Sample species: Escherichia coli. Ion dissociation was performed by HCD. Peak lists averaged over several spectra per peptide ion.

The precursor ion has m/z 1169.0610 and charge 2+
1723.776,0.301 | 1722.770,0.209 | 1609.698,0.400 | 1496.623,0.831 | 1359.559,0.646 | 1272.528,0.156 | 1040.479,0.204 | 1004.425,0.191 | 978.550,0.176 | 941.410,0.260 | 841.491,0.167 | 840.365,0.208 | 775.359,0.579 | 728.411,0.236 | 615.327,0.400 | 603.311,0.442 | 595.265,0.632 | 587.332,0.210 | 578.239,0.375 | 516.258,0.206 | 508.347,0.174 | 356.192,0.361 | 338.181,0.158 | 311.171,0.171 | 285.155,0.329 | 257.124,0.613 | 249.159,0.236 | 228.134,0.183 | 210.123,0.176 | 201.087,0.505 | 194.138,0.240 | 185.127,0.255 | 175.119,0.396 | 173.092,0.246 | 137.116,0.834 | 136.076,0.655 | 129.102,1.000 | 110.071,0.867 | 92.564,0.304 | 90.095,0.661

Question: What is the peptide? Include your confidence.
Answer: MKANAVLLHSCEVTSGTPGCYR - 0.98

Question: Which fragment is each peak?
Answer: 110.07 is Imm-H | 136.08 is Imm-Y | 175.12 is y1 | 257.12 is int ANA | 285.16 is int NAV | 338.18 is y2 | 356.19 is int ANAV | 516.26 is b5 | 578.24 is y5-NH3 | 587.33 is a6 | 595.27 is y5 | 615.33 is b6 | 728.41 is b7 | 840.37 is y8 | 841.49 is b8 | 941.41 is y9 | 978.55 is b9 | 1040.48 is y10 | 1272.53 is y12 | 1359.56 is y13 | 1496.62 is y14 | 1609.70 is y15